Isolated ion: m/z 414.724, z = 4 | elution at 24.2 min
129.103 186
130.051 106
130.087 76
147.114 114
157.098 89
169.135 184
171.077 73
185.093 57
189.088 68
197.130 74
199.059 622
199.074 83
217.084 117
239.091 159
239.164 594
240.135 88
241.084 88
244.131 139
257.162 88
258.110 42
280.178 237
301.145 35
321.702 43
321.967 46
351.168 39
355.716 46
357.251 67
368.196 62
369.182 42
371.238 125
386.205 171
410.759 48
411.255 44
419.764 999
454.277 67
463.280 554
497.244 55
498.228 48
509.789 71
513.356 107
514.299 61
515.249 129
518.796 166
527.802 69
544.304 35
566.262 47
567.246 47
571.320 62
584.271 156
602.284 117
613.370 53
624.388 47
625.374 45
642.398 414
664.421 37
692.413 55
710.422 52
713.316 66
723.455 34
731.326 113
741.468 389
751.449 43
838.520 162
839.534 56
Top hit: KQEESESPVERPLK - 0.99
Modified residues: none
Theoretical neutral mass: 1654.8526 Da
Explained intensity: 70%
Bonds covered: 11 of 13
Protein: SRSF protein kinase 1 (SRPK1, Q96SB4)
Organism: Homo sapiens
Measured neutral mass: 1654.867 Da
Residues whose order the peaks leave open: K1-Q2, P12-L13
Peak assignments: 129.103 (y1-H2O+) | 130.087 (y1-NH3+) | 147.114 (y1+) | 169.135 (internal PV-CO) | 185.093 (b3-NH3++) | 189.088 (internal ES-CO) | 197.130 (internal PV) | 199.074 (internal ES-H2O) | 217.084 (internal ES) | 240.135 (b2-NH3+) | 257.162 (b2+) | 258.110 (internal QE) | 280.178 (y7+++) | 321.702 (y5++) | 357.251 (y3+) | 368.196 (b3-H2O+) | 369.182 (b3-NH3+) | 371.238 (y6++) | 386.205 (b3+) | 410.759 (y7-H2O++) | 411.255 (y7-NH3++) | 419.764 (y7++) | 454.277 (y8-H2O++) | 463.280 (y8++) | 497.244 (b4-H2O+) | 498.228 (b4-NH3+) | 513.356 (y4+) | 515.249 (b4+) | 518.796 (y9-H2O++) | 527.802 (y9++) | 571.320 (y10++) | 584.271 (b5-H2O+) | 602.284 (b5+) | 624.388 (y5-H2O+) | 625.374 (y5-NH3+) | 642.398 (y5+) | 692.413 (internal PVERPL) | 713.316 (b6-H2O+) | 723.455 (y6-H2O+) | 731.326 (b6+) | 741.468 (y6+) | 838.520 (y7+)

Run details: The sample was taken from Homo sapiens. The method of fragmentation was HCD.